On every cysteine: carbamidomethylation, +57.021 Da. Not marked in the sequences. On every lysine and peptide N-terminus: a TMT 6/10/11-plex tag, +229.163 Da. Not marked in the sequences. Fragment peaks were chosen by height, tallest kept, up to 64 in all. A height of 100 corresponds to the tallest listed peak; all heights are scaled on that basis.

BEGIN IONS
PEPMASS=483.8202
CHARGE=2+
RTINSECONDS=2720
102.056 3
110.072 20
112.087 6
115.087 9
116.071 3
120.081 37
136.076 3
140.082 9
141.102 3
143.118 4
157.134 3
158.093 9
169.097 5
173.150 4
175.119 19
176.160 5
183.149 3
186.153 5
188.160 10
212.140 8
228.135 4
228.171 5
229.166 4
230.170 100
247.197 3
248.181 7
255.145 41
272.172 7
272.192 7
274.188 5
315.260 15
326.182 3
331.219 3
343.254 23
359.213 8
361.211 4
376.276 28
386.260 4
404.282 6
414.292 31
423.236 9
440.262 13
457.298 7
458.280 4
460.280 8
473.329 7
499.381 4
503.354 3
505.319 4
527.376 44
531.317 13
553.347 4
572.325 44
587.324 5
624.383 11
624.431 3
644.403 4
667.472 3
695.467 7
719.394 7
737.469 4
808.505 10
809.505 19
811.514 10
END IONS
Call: IALPAPR
Probability correct: 99%
Calculated monoisotopic mass: 965.6225 Da; Precursor error: +3.5 ppm; Intensity explained: 49%; Bond coverage: 6 of 6; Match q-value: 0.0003; Protein: E3 ubiquitin-protein ligase HUWE1 (Huwe1, Q7TMY8); Observed mass: 965.626 Da; Stretches of unproven order: none
Fragment matches: 175.119 (y1), 272.172 (y2), 440.262 (y4), 553.347 (y5), 624.383 (y6), 343.254 (b1), 414.292 (b2), 527.376 (b3), 624.431 (b4), 695.467 (b5), 158.093 (y1-NH3), 255.145 (y2-NH3), 326.182 (y3-NH3), 423.236 (y4-NH3), 315.260 (a1), 499.381 (a3), 667.472 (a5), 112.087 (imm. R-NH3), 230.170 (tag ion)

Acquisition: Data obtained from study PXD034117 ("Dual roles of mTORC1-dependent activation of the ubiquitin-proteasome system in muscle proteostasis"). Sampled organism(s): Mus musculus. Experimental condition: material: skeletal muscle. Proteins were digested with trypsin. Data acquired on Q Exactive HF.